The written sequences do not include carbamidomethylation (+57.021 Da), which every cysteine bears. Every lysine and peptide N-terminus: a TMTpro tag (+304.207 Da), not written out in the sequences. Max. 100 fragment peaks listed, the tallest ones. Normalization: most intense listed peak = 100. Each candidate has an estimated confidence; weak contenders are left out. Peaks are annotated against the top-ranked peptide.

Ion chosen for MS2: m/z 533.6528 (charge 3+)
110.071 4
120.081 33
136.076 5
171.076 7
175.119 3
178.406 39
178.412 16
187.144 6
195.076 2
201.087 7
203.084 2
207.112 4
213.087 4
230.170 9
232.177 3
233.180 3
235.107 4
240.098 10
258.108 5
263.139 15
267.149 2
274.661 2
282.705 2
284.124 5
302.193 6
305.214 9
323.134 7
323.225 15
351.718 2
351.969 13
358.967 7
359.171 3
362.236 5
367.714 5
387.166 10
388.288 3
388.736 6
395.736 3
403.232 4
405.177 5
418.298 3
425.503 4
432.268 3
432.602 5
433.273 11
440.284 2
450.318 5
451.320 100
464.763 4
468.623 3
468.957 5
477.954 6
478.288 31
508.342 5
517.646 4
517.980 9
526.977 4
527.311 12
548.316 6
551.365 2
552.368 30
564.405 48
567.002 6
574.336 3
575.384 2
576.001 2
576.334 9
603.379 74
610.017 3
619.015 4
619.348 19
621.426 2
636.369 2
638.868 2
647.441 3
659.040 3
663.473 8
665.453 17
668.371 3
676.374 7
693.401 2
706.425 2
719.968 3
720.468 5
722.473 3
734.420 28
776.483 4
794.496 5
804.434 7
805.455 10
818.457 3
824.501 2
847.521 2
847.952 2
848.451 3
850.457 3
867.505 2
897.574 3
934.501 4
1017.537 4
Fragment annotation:
- 451.320: y(1)
- 564.405: y(2)
- 282.705: y(2)²⁺
- 665.453: y(3)
- 794.496: y(4)
- 362.236: b(1)
- 433.273: b(2)
- 603.379: b(4)
- 734.420: b(5)
- 805.455: b(6)
- 934.501: b(7)
- 647.441: y(3)-H2O
- 776.483: y(4)-H2O
- 847.521: y(5)-H2O
- 1017.537: b(8)-H2O
- 575.384: a(4)
- 706.425: a(5)
- 305.214: whole tag
Likeliest peptide: GAVAMAETLK (confidence 99%)
Formula: C58[13C]14H125N13[15N]4O20S
Precursor mass error: +0.4 ppm
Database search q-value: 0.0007
Protein match: Ran GTPase-activating protein 1 (RANGAP1, P46060)
Residues: 252-261
Organism: Homo sapiens
Measured neutral mass: 1597.937 Da
Order not fixed by the main ion series: V3-A4

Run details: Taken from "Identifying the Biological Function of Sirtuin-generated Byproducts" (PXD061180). organism=Homo sapiens. Proteolytic enzyme: trypsin. Instrument and fragmentation method: Orbitrap Fusion Lumos, HCD.